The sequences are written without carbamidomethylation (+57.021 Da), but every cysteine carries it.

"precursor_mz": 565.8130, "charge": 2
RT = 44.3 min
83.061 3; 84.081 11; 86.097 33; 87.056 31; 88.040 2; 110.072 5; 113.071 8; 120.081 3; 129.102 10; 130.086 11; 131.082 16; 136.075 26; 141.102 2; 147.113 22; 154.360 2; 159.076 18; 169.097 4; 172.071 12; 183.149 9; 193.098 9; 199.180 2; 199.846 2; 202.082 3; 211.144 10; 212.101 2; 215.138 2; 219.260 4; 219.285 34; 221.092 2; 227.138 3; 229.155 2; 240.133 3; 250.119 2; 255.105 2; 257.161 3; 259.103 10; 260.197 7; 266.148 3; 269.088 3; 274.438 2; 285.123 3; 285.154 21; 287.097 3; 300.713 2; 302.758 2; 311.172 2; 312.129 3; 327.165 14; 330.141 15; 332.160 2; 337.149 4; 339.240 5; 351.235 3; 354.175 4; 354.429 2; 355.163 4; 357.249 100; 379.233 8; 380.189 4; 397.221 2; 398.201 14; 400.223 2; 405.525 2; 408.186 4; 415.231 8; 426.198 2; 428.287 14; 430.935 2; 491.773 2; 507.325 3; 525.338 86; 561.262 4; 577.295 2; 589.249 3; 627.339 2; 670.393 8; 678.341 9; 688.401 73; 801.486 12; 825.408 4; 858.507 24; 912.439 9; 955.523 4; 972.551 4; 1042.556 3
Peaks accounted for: {"357.249": "y3", "525.338": "y5", "688.401": "y6", "86.097": "Imm-L/I", "87.056": "Imm-N", "136.075": "Imm-Y", "858.507": "y8", "147.113": "y1", "285.154": "int(NGL)", "159.076": "b2", "131.082": "a2", "330.141": "b4", "428.287": "y4", "801.486": "y7", "172.071": "int(NG)", "130.086": "y1-17", "84.081": "Imm-K-17", "129.102": "y1-18", "259.103": "int(SNG)", "211.144": "int(PL)", "183.149": "int(PL-28)", "379.233": "int(PAPL)", "260.197": "y2", "339.240": "y3-18", "955.523": "y9-17", "972.551": "y9", "169.097": "int(PA)", "266.148": "int(PAP)", "1042.556": "y10-17", "312.129": "b4-18", "202.082": "int(SN)", "141.102": "int(PA-28)", "332.160": "int(YPA)", "426.198": "b5-17"}
Leading candidate: ASNGLYPAPLK
P(correct): 99%
Modifications: none
Formula: C52H83N13O15
Share of listed intensity explained: 73%
Bonds covered: 9 of 10
Neutral mass: 1129.611 Da
Order not fixed by the main ion series: A1-S2

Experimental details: Species: Drosophila melanogaster. Conditions of this sample: material: flight muscle. Enzymatic digestion was performed using trypsin. Mass spectrometer: Q Exactive HF. Fragmentation method: HCD.